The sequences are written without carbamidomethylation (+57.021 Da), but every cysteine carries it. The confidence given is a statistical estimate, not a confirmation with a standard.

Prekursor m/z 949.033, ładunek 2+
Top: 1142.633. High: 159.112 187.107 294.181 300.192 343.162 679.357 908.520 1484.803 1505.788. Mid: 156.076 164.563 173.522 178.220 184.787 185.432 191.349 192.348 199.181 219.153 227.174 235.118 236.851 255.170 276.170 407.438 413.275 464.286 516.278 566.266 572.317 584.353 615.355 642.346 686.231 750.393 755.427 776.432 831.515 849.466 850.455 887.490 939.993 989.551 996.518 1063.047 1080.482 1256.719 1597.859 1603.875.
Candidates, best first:
1) SVILDNLPHPYAIAVFK (firm)
Mods: none; Elemental formula: C91H141N21O23; Monoisotopic mass: 1896.0509 Da; Bond coverage: 8 of 16; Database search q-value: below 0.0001
Explained peaks: 1142.63 -> y10 | 908.52 -> y8 | 294.18 -> y2 | 300.19 -> b3 | 187.11 -> b2 | 159.11 -> a2 | 343.16 -> internal-LDN | 1484.80 -> y13 | 679.36 -> internal-PHPYAI | 755.43 -> b7 | 642.35 -> b6 | 235.12 -> internal-PH | 1603.88 -> b15 | 1597.86 -> y14 | 227.17 -> internal-IL | 989.55 -> b9 | 464.29 -> y4 | 199.18 -> internal-IL-CO | 516.28 -> internal-PYAIA | 276.17 -> y2-H2O | 413.28 -> b4

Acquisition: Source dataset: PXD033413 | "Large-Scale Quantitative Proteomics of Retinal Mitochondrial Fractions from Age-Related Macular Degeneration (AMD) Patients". Biological source: Homo sapiens. Protein cleavage by trypsin. Source instrument: Orbitrap Fusion Lumos.